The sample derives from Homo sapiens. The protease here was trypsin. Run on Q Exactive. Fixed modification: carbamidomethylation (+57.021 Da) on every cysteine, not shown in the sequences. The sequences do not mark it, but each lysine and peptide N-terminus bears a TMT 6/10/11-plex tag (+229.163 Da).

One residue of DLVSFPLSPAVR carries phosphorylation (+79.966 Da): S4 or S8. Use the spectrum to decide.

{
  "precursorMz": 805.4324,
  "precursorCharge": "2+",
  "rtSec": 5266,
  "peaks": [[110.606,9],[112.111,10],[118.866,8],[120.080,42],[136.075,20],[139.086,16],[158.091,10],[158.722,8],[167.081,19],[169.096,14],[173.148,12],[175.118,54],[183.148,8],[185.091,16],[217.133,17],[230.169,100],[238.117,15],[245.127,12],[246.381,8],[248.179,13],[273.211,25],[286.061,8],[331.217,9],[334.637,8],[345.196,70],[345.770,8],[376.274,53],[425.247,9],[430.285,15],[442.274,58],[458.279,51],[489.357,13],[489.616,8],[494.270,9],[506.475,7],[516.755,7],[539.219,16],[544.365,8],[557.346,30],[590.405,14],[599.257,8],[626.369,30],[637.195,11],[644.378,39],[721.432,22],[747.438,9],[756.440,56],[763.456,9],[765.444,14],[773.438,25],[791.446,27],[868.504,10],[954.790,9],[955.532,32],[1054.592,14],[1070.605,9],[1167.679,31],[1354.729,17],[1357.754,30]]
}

A fit to b4+ at 644.378 and b5+ at 791.446 is obtained with S8 and not with S4. The modification is on S8: DLVSFPLS[Phospho]PAVR.

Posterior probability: 0.99
Marked peaks:
imm. F	120.08
y1-NH3+	158.09
internal PA	169.10
y1+	175.12
internal FP-CO	217.13
cleaved tag	230.17
internal FP	245.13
b1+	345.20
y4-NH3+	425.25
a2+	430.29
y4+	442.27
b2+	458.28
b3+	557.35
b4-H2O+	626.37
b4+	644.38
y7-H3PO4+	721.43
parent-H3PO4++	756.44
a5+	763.46
b5-H2O+	773.44
b5+	791.45
y8-H3PO4+	868.50
y9-H3PO4+	955.53
y10-H3PO4+	1054.59
b8-H3PO4+	1070.61